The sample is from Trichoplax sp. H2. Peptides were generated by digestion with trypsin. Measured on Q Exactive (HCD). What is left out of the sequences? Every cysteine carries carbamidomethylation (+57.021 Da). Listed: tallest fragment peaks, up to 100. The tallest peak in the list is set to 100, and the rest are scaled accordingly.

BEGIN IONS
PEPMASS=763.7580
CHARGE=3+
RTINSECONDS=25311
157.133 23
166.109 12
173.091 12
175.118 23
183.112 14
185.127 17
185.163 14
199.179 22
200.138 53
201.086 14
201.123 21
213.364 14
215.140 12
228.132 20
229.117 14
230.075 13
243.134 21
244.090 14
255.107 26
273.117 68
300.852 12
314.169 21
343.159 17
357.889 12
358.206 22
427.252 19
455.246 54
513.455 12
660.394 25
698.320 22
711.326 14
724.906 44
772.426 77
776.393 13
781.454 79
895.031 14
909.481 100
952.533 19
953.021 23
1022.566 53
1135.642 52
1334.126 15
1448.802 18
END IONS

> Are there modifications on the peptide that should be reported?
No.

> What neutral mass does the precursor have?
Using (m/z − 1.00728) × 3, the mass is 2288.252 Da.

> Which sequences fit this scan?
GTNLDNLIEAILIHGEIANLR
Certainty: 0.99

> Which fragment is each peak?
909.48 y8, 781.45 y14++, 772.43 y7, 273.12 b3, 455.25 y8++, 200.14 int(NL-CO), 1022.57 y9, 1135.64 y10, 724.91 y13++, 255.11 b3-H2O, 660.39 y12++, 157.13 int(AI-CO), 175.12 y1, 358.21 y6++, 243.13 int(IE), 201.12 int(LD-CO), 314.17 int(IEA), 228.13 int(NL), 952.53 y17++, 427.25 int(LIEA), 1448.80 y13, 343.16 int(NLD), 185.13 int(AI), 201.09 int(EA), 229.12 int(LD), 711.33 b7-NH3, 230.08 int(DN), 173.09 int(EA-CO), 215.14 int(IE-CO)

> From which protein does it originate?
Translation initiation factor IF-2, mitochondrial (TRIADDRAFT_20009, B3RJY1, Trichoplax adhaerens), residues 179 to 199.